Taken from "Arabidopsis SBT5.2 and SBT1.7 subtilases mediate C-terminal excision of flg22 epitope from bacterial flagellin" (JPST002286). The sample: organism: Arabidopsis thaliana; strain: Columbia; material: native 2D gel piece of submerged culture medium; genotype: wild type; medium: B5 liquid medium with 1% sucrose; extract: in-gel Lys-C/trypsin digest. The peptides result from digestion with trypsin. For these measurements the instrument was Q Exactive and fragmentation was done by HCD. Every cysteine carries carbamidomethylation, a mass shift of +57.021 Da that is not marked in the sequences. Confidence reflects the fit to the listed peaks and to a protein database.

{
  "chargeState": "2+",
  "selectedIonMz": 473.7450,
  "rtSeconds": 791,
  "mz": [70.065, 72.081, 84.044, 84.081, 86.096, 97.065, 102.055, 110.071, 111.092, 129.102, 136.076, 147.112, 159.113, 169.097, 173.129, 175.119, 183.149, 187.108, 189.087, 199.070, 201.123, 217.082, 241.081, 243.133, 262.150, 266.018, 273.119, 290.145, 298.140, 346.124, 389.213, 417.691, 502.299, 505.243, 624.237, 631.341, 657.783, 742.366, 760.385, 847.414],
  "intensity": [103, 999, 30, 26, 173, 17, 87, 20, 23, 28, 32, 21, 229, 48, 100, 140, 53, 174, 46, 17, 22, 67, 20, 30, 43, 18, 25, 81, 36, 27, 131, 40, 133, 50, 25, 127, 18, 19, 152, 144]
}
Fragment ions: 175.119 (y1 +R), 290.145 (y2 +D), 389.213 (y3 +V), 502.299 (y4 +L), 631.341 (y5 +E), 760.385 (y6 +E), 847.414 (y7 +S), 187.108 (b2 +VS), 273.119 (y2-NH3), 742.366 (y6-H2O), 169.097 (b2-H2O), 298.140 (b3-H2O), 159.113 (a2), 189.087 (SE-CO internal), 199.070 (SE-H2O internal), 217.082 (SE internal), 243.133 (EL internal), 346.124 (SEE internal), 72.081 (immonium V), 84.044 (immonium E-H2O), 86.096 (immonium L/I), 102.055 (immonium E)
Candidate sequences:
1. VSEELVDR, 99%
Chemical formula: C39H67N11O16
Theoretical neutral mass: 945.4767 Da
Error: -1.3 ppm
Share of listed intensity explained: 82%
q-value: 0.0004